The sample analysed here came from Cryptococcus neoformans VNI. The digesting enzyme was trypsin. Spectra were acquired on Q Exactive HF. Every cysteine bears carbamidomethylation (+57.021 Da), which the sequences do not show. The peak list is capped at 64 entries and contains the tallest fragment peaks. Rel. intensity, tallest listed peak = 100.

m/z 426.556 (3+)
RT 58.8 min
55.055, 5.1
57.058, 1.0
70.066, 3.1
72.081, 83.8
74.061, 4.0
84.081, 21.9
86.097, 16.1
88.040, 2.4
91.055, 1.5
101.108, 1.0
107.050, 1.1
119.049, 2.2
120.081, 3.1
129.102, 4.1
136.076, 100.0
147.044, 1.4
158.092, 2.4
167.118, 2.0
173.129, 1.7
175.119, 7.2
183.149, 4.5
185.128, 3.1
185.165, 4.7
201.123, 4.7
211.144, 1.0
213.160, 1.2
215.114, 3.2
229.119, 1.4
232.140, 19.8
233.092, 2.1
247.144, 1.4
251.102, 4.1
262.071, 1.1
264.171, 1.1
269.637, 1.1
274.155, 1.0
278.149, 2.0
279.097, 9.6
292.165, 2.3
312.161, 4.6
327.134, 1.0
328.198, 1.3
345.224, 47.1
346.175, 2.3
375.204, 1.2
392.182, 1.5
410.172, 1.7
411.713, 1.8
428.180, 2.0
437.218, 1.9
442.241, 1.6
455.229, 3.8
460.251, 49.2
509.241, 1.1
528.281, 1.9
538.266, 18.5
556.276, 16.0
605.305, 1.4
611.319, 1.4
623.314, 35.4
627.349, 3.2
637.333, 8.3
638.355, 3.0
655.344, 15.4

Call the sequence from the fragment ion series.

The 3+ precursor at m/z 426.556 corresponds to a neutral mass of 1276.646 Da.

y-ion series, C-terminus onward, starting at 19.018 (water plus a proton):
y1 175.119: +156.101 = R
y2 232.140: +57.021 = G
y3 345.224: +113.084 = L/I
y4 460.251: +115.027 = D
y5 623.314: +163.063 = Y
Remainder from the last y ion to MH+: 654.34 = a gap (residues unknown)

Series: b; read from: N-terminus; start: a proton (1.007):
b2 292.165: +291.158 = possibly K + Y
b3 455.229: +163.064 = Y
b4 556.276: +101.047 = T
b5 655.344: +99.068 = V

Reading, N- to C-terminus: <291.158>YTVYDLGR (unresolved stretches are given as masses). L stands for leucine or isoleucine, which have the same mass.

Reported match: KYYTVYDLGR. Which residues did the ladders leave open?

- KY: calculated 291.158, observed 291.158
The whole peptide comes to 1276.645 Da, against 1276.646 measured.

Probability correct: 99%
Labelled peaks:
* 72.081 = imm V
* 74.061 = imm T
* 84.081 = imm K-NH3
* 86.097 = imm L/I
* 88.040 = imm D
* 101.108 = a_1+
* 136.076 = imm Y
* 158.092 = y_1-NH3+
* 173.129 = int. TV-CO
* 175.119 = y_1+
* 201.123 = int. TV
* 215.114 = y_2-NH3+
* 229.119 = int. DL
* 232.140 = y_2+
* 251.102 = int. YD-CO
* 264.171 = a_2+
* 269.637 = b_4-H2O++
* 274.155 = b_2-H2O+
* 279.097 = int. YD
* 292.165 = b_2+
* 312.161 = y_5++
* 327.134 = int. YY
* 328.198 = y_3-NH3+
* 345.224 = y_3+
* 392.182 = int. YDL
* 410.172 = int. YYT-H2O
* 428.180 = int. YYT
* 437.218 = b_3-H2O+
* 442.241 = y_4-H2O+
* 455.229 = b_3+
* 460.251 = y_4+
* 528.281 = a_4+
* 538.266 = b_4-H2O+
* 556.276 = b_4+
* 605.305 = y_5-H2O+
* 623.314 = y_5+
* 627.349 = a_5+
* 637.333 = b_5-H2O+
* 655.344 = b_5+